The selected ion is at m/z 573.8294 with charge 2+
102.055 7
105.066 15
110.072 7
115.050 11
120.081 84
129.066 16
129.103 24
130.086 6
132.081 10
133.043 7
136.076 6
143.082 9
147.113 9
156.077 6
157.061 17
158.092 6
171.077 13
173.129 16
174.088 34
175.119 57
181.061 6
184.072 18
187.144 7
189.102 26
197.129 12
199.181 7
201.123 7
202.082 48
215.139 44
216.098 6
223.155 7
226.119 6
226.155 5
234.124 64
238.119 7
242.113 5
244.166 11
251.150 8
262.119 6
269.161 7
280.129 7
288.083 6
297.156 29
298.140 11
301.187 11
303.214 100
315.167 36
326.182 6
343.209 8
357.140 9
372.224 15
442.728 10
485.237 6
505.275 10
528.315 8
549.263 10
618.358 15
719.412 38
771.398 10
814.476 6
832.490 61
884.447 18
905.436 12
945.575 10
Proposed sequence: NSILTLSDKR (very strong)
Chemical formula: C48H87N15O17; Share of listed intensity explained: 50%; Bond coverage: 7 of 9; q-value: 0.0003; Measured neutral mass: 1145.644 Da; Order not shown by the fragments: N1-S2, S7-D8
Peaks accounted for:
y1-NH3	158.092
int(SI-CO)	173.129
a2	174.088
y1	175.119
b2-H2O	184.072
int(LT-CO)	187.144
int(LT-H2O)	197.129
int(SI)	201.123
b2	202.082
int(LT)	215.139
b3-H2O	297.156
b3-NH3	298.140
y2	303.214
b3	315.167
y4	505.275
y5	618.358
y6	719.412
y7-H2O	814.476
y7	832.490
y8	945.575

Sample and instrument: The peptides come from proteins digested with trypsin. What were the spectra measured on? Q Exactive.